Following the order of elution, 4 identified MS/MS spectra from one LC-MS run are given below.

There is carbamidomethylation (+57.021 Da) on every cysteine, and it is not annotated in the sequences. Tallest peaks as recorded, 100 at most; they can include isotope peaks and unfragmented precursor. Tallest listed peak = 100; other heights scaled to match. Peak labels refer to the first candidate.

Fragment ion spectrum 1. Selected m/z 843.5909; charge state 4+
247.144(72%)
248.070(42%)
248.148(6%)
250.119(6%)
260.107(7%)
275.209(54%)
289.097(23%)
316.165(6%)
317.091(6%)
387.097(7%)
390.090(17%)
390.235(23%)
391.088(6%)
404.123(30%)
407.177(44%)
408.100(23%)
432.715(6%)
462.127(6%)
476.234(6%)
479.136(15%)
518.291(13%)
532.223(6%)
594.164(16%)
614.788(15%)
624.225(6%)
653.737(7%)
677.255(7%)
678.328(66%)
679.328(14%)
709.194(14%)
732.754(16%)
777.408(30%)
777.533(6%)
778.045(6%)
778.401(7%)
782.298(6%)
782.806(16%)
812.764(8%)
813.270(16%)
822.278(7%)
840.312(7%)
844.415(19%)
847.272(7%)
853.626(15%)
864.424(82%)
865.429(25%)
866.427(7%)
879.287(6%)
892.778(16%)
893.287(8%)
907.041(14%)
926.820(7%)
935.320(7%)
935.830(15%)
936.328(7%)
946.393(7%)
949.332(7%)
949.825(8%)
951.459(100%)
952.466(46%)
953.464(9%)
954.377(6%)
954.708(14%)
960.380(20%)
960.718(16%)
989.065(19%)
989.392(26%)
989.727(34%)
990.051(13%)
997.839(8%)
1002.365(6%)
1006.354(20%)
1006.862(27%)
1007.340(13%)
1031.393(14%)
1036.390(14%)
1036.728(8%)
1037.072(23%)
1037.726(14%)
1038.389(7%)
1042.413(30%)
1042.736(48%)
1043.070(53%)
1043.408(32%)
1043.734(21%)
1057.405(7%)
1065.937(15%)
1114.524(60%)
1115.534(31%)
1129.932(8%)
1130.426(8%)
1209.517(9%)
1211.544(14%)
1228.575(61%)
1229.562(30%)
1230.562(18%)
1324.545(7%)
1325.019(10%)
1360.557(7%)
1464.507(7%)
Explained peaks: y2 +KK at 275.209 | y3 +D at 390.235 | y4 +Q at 518.291 | y5 +C at 678.328 | y6 +V at 777.408 | y7 +S at 864.424 | y7^2 at 432.715 | y8 +S at 951.459 | y8^2 at 476.234 | y9 +Y at 1114.524 | y10 +N at 1228.575 | y10^2 at 614.788 | y24^3 at 989.065 | y25^3 +C at 1042.413 | b2 +FV at 247.144 | b3 +C at 407.177 | b7 at 840.312 | b15^2 at 935.830 | b15^3 at 624.225 | y10-NH3 at 1211.544 | b15-H2O^2 at 926.820 | b16-H2O^2 at 1006.862 | b16-NH3^2 at 1007.340 | int. CS at 248.070 | int. VC at 260.107 | int. CQ at 289.097 | int. CSC-H2O at 390.090 | int. CQD at 404.123 | int. CSC at 408.100 | int. CADD at 462.127 | int. CSCA at 479.136 | int. CQDK at 532.223 | b2 iso1 at 248.148 | y5 iso1 at 679.328 | y7 iso1 at 865.429 | y7 iso2 at 866.427 | b15^2 iso1 at 936.328 | y8 iso1 at 952.466 | y8 iso2 at 953.464 | y24^3 iso1 at 989.392 | y24^3 iso2 at 989.727 | y9 iso1 at 1115.534
Best candidate: FVCSCADDCKTHNDCCINYSSVCQDKK
How sure: fairly confident, 90%

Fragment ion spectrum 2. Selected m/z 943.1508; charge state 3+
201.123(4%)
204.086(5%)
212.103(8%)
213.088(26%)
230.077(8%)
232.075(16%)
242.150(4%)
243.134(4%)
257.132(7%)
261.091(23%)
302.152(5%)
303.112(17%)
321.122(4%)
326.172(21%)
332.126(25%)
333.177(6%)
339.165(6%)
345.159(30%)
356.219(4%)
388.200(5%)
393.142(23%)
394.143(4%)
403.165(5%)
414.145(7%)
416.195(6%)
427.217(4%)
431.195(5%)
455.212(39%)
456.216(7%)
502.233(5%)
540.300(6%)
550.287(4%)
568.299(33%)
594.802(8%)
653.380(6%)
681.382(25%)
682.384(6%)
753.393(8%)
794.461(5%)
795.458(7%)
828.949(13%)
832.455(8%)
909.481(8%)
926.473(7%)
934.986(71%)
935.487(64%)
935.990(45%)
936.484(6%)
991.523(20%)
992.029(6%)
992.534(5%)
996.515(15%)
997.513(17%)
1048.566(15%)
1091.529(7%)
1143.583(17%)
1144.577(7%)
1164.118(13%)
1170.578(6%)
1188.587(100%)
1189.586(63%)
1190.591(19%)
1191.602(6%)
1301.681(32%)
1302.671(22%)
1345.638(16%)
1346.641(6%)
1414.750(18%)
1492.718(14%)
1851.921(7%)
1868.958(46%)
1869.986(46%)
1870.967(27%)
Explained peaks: y3 +GEK at 333.177 | y7 at 832.455 | y10 +SGD at 1091.529 | y11 +P at 1188.587 | y11^2 at 594.802 | y12 +L at 1301.681 | y13 +I at 1414.750 | y15^2 +LE at 828.949 | y17 +PD at 1868.958 | y17^2 at 934.986 | y18^2 +L at 991.523 | b3 +AVM at 302.152 | b4 +E at 431.195 | b5 +A at 502.233 | y11-H2O at 1170.578 | y17-NH3 at 1851.921 | y17-NH3^2 at 926.473 | int. ACA at 303.112 | int. LPD at 326.172 | int. MEA at 332.126 | int. CAL at 345.159 | int. LEI at 356.219 | int. ACAL at 416.195 | int. PDLE at 455.212 | int. PDLEI at 568.299 | int. PDLEIL at 681.382 | int. PDLE iso1 at 456.216 | int. PDLEIL iso1 at 682.384 | y17^2 iso1 at 935.487 | y17^2 iso2 at 935.990 | y17^2 iso3 at 936.484 | y18^2 iso1 at 992.029 | y18^2 iso2 at 992.534 | y11 iso1 at 1189.586 | y11 iso2 at 1190.591 | y11 iso3 at 1191.602
Best candidate: AVMEACALLPDLEILPSGDRTEIGEK
How sure: fairly confident, 90%

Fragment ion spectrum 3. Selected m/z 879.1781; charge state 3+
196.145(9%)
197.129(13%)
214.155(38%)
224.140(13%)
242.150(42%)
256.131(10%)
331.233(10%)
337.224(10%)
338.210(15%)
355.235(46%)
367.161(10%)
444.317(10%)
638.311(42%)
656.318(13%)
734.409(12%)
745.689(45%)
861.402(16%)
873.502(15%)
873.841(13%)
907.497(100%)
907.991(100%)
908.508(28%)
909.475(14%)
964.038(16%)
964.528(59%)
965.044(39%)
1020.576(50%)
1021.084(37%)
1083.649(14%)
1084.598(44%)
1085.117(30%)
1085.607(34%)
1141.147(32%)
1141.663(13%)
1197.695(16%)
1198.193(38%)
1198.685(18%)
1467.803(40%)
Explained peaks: y16^2 at 907.497 | y17^2 +L at 964.038 | y18^2 +L at 1020.576 | y19^2 +Q at 1084.598 | y20^2 +L at 1141.147 | y21^2 +L at 1197.695 | b2 +QL at 242.150 | b3 +L at 355.235 | b2-H2O at 224.140 | b3-H2O at 337.224 | b3-NH3 at 338.210 | a2 at 214.155 | prec-NH3^3 at 873.502 | int. PV at 197.129 | prec-NH3^3 iso1 at 873.841 | y16^2 iso1 at 907.991 | y18^2 iso1 at 1021.084 | y21^2 iso1 at 1198.193 | y21^2 iso2 at 1198.685
Best candidate: QLLLQLLPGSRPFPVTYMPVPLR
How sure: fairly confident, 90%

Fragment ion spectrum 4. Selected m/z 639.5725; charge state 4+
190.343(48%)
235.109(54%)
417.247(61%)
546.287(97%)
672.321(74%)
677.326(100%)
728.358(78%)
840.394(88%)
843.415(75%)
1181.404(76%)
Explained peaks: y3 +ELR at 417.247 | y4 +E at 546.287 | y5 +M at 677.326 | y6 +Y at 840.394 | b13^2 at 728.358
Best candidate: SADDFIDKHIAELIFYMEELR
How sure: fairly confident, 90%

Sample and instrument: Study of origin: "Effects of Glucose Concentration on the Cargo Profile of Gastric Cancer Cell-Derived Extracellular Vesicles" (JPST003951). The material is from Mus musculus. Experimental condition: strain: GAN-KP gastric cancer cells; material: extracellular vesicles from conditioned medium. The sample was digested using trypsin. Spectra from Q Exactive.